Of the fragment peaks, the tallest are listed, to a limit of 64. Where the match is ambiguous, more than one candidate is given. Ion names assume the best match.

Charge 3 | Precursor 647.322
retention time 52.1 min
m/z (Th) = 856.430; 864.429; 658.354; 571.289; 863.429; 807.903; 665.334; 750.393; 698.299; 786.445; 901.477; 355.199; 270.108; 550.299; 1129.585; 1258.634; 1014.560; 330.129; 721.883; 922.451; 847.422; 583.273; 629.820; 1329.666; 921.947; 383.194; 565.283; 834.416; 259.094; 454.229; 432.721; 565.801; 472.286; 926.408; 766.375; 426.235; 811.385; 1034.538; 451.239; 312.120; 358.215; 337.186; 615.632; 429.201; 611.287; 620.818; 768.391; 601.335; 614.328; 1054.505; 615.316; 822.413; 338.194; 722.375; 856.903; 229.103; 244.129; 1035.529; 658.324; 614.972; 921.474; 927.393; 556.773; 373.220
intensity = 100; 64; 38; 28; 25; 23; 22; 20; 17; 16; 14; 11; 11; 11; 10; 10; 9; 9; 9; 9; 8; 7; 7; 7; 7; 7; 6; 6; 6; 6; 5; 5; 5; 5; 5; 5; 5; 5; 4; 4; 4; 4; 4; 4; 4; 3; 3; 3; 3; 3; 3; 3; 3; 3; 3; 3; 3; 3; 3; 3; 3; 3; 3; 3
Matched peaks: b(2) at 229.103, int DK at 244.129, int PDG at 270.108, y(3) at 373.220, int PDGL at 383.194, int LAED at 429.201, y(8) 2+ at 451.239, int PDGLA at 454.229, y(4) at 472.286, y(10)-NH3 2+ at 556.773, y(16) 3+ at 571.289, int PDGLAE at 583.273, y(5) at 601.335, b(6) at 611.287, y(17) 3+ at 614.972, y(11)-H2O 2+ at 620.818, y(11) 2+ at 629.820, y(6) at 658.354, y(12) 2+ at 665.334, y(13) 2+ at 721.883, y(14) 2+ at 750.393, y(7) at 786.445, y(15) 2+ at 807.903, y(16)-H2O 2+ at 847.422, y(16) 2+ at 856.430, y(8) at 901.477, y(17) 2+ at 921.947, y(17) 2+ M+1 at 922.451, b(9) at 926.408, y(9) at 1014.560, y(10) at 1129.585, y(11) at 1258.634, y(12) at 1329.666
Proposed peptides:
- PMPDGLAEDIDKGEVTPR | confident
Mods: none
Calculated monoisotopic mass: 1938.9357 Da
Order taken from the database: T16-R18

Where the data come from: Source species: Adineta vaga. Experimental condition: material: whole animal soluble protein extract. Digestion enzyme: trypsin. Which instrument? timsTOF Pro.